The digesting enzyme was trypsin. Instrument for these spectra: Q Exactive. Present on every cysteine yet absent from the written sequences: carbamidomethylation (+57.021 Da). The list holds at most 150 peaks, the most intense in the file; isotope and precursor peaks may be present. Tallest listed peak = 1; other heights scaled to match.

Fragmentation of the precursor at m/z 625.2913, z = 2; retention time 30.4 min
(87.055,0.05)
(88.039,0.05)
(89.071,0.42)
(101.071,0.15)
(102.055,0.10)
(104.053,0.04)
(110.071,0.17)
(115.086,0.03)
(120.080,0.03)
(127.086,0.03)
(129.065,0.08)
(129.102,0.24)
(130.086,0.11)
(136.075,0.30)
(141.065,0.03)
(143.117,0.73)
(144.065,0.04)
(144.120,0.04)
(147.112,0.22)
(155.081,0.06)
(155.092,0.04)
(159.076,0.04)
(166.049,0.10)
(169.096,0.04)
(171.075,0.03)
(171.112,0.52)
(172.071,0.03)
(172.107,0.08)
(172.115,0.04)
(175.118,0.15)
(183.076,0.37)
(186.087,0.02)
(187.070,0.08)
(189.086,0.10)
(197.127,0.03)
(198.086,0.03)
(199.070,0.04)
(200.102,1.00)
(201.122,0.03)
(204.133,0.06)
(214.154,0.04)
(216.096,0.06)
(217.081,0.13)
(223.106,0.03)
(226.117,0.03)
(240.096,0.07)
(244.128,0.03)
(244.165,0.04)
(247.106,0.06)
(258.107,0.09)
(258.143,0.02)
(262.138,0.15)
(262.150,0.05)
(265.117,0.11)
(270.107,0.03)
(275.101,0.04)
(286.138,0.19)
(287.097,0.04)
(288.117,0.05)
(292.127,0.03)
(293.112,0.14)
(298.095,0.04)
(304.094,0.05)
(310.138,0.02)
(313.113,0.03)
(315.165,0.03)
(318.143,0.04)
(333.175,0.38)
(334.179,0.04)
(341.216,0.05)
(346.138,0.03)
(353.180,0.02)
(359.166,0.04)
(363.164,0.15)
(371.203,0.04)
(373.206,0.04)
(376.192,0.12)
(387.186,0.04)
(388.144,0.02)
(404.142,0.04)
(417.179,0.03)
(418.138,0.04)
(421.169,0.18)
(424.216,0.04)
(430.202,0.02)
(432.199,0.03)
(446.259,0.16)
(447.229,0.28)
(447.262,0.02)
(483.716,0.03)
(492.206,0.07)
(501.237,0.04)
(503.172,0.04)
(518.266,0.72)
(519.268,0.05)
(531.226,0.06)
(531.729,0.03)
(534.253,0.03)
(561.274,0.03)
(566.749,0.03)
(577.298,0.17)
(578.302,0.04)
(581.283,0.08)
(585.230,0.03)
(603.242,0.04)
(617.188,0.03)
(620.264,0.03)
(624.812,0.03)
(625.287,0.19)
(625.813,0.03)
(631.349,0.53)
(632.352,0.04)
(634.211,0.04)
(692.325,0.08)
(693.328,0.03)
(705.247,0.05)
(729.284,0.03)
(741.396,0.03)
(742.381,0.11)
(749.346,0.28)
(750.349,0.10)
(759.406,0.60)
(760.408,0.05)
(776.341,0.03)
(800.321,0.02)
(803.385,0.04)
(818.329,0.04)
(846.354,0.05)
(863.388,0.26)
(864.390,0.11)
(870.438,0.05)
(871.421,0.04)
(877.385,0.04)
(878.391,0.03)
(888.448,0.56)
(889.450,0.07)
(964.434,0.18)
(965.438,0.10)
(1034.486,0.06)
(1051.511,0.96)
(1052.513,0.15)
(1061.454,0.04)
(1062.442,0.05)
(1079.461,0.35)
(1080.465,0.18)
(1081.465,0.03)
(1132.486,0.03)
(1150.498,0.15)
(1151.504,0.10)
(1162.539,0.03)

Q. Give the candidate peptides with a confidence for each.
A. VADTNGDMIADK [0.99]

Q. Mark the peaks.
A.
mz,ion
147.112,y1
262.138,y2
333.175,y3
446.259,y4
577.298,y5
692.325,y6
749.346,y7
863.388,y8
432.199,y8(2+)
964.434,y9
1079.461,y10
1150.498,y11
171.112,b2
286.138,b3
387.186,b4
129.102,y1-18
130.086,y1-17
244.128,y2-18
315.165,y3-18
846.354,y8-17
1061.454,y10-18
1062.442,y10-17
531.226,y10-18(2+)
1132.486,y11-18
566.749,y11-18(2+)
143.117,a2
258.143,a3
625.287,prec(2+)
270.107,internal ADT-18
287.097,internal NGD
288.117,internal ADT
304.094,internal GDM
388.144,internal DTNG
417.179,internal GDMI
418.138,internal NGDM
87.055,imm(N)
88.039,imm(D)
104.053,imm(M)
144.120,a2 M+1
172.115,b2 M+1
334.179,y3 M+1
447.262,y4 M+1
531.729,y10-18(2+) M+1
578.302,y5 M+1
693.328,y6 M+1
750.349,y7 M+1
864.390,y8 M+1
965.438,y9 M+1
1080.465,y10 M+1
1081.465,y10 M+2
1151.504,y11 M+1
Likely interfering peptide: AQYEQIAANSR, 2+, precursor 625.81. Ions: y1 175.118, b2 200.102, y2 262.150, b3 363.164, y3 376.192, y4 447.229, b4 492.206, y5 518.266, b5 620.264, y6 631.349, y7 759.406, y8 888.448, y9 1051.511